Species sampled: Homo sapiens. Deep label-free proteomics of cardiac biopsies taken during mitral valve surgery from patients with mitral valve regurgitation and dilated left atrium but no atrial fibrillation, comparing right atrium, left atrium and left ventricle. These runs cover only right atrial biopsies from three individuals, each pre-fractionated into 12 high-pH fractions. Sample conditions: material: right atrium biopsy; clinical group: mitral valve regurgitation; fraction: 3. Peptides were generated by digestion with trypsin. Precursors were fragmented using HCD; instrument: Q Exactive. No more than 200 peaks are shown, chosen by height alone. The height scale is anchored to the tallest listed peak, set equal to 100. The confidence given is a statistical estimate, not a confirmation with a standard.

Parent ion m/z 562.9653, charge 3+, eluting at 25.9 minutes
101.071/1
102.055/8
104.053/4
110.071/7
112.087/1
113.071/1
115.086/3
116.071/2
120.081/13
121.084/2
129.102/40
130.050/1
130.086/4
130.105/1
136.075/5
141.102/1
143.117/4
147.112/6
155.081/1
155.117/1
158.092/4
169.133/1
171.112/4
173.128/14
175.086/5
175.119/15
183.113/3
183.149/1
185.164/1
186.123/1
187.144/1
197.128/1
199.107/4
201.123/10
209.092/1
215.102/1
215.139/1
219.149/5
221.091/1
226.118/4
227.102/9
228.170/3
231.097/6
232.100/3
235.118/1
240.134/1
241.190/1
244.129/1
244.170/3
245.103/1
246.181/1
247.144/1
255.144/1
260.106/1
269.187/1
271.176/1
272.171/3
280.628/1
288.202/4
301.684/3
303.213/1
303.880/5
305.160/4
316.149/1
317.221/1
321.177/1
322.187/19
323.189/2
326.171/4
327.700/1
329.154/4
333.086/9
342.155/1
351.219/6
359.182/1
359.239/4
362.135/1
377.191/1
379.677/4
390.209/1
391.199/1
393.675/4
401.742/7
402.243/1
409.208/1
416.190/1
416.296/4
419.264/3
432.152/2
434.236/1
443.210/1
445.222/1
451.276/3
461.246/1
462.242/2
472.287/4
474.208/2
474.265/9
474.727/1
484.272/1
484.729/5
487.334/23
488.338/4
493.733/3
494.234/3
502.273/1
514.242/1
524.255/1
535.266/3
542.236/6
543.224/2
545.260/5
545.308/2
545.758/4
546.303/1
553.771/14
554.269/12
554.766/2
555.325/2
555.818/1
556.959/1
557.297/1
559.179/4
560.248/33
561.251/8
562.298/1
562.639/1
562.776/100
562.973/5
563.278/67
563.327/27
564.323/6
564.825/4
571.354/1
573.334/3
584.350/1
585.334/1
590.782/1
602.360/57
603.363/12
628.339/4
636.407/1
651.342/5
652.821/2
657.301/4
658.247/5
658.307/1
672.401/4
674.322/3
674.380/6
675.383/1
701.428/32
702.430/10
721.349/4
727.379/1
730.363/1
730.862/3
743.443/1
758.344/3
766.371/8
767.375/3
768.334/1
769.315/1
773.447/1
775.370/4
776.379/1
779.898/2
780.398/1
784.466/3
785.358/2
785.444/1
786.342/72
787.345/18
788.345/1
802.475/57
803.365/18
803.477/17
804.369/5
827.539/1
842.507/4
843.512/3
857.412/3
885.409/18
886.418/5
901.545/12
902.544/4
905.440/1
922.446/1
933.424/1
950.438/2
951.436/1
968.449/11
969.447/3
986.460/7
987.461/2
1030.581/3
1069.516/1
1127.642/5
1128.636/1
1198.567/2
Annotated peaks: 147.112 [y1 +K] | 303.213 [y2 +R] | 416.296 [y3 +L] | 487.334 [y4 +A] | 244.170 [y4++] | 602.360 [y5 +D] | 301.684 [y5++] | 701.428 [y6 +V] | 351.219 [y6++] | 802.475 [y7 +T] | 401.742 [y7++] | 901.545 [y8 +V] | 451.276 [y8++] | 1030.581 [y9 +E] | 1127.642 [y10 +P] | 730.363 [y13++ +C(cam)GD] | 779.898 [y14++ +V] | 228.170 [b2 +KV] | 445.222 [b4 +C(cam)G] | 560.248 [b5 +D] | 280.628 [b5++] | 657.301 [b6 +P] | 329.154 [b6++] | 786.342 [b7 +E] | 393.675 [b7++] | 885.409 [b8 +V] | 443.210 [b8++] | 986.460 [b9 +T] | 493.733 [b9++] | 129.102 [y1-H2O] | 130.086 [y1-NH3] | 584.350 [y5-H2O] | 585.334 [y5-NH3] | 784.466 [y7-H2O] | 785.444 [y7-NH3] | 542.236 [b5-H2O] | 543.224 [b5-NH3] | 768.334 [b7-H2O] | 769.315 [b7-NH3] | 968.449 [b9-H2O] | 484.729 [b9-H2O++] | 758.344 [a7] | 857.412 [a8] | 556.959 [p-H2O+++] | 173.128 [int VT-CO] | 183.113 [int VT-H2O] | 199.107 [int PE-CO] | 201.123 [int VT] | 209.092 [int PE-H2O] | 215.102 [int VD] | 227.102 [int PE] | 260.106 [int VC(cam)] | 316.149 [int TVD] | 326.171 [int PEV] | 333.086 [int C(cam)GD] | 432.152 [int VC(cam)GD] | 102.055 [E immonium] | 112.087 [R-NH3 immonium] | 130.105 [y1-H2O M+1] | 402.243 [y7++ M+1] | 488.338 [y4 M+1] | 494.234 [b9++ M+1] | 557.297 [p-H2O+++ M+1] | 561.251 [b5 M+1] | 603.363 [y5 M+1] | 658.307 [b6 M+1] | 702.430 [y6 M+1] | 780.398 [y14++ M+1] | 787.345 [b7 M+1] | 788.345 [b7 M+2] | 803.477 [y7 M+1] | 886.418 [b8 M+1] | 902.544 [y8 M+1] | 969.447 [b9-H2O M+1] | 987.461 [b9 M+1] | 1128.636 [y10 M+1]
Match: KVC(cam)GDPEVTVDALRK
Match probability: 99%
Not ruled out: none close
Mods: carbamidomethylation on C3
Precursor error: -1.8 ppm
Explained intensity: 53%
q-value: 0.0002
Source protein: E3 ubiquitin-protein ligase HECTD3 (HECTD3, Q5T447)
Residues: 742-756
Species: Homo sapiens
Neutral mass: 1685.874 Da
Order not fixed by the main ion series: C3-G4